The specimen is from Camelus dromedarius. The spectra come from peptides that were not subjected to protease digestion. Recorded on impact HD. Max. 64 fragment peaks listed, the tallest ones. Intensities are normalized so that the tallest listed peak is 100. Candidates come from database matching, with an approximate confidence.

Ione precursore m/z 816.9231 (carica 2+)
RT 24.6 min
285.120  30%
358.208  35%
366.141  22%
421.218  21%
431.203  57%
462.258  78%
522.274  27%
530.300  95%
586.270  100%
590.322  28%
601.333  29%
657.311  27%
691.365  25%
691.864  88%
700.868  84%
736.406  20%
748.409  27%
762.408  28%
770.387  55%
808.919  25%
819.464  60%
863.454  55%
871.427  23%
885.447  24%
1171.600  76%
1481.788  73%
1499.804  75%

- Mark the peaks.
  462.258,y4
590.322,y5 +Q
691.365,y6 +T
762.408,y7 +A
863.454,y8 +T
586.270,b5
657.311,b6 +A
770.387,b7 +I
871.427,b8 +T
522.274,b10(2+) +AT
1171.600,b11 +Q
700.868,b13(2+) +KT
1499.804,b14 +V
431.203,b4-H2O
691.864,b13-H2O(2+)
1481.788,b14-H2O
358.208,int TQK

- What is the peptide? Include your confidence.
  M(+15.99)TTVHAITATQKTVD [99%]

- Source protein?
  Glyceraldehyde-3-phosphate dehydrogenase (Cadr_000029373, A0A5N4C6U9), residues 175 to 189; it is shared, with other genes numbering 2.

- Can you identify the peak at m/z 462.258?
  m/z 462.258 is y4: the last 4 residues (KTVD), charge 1+.

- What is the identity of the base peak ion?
  At m/z 586.270 the ion is b5, which denotes the first 5 residues (MTTVH), charge 1+.

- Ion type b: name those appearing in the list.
  b5, b6, b7, b8, b10, b11, b13 and b14.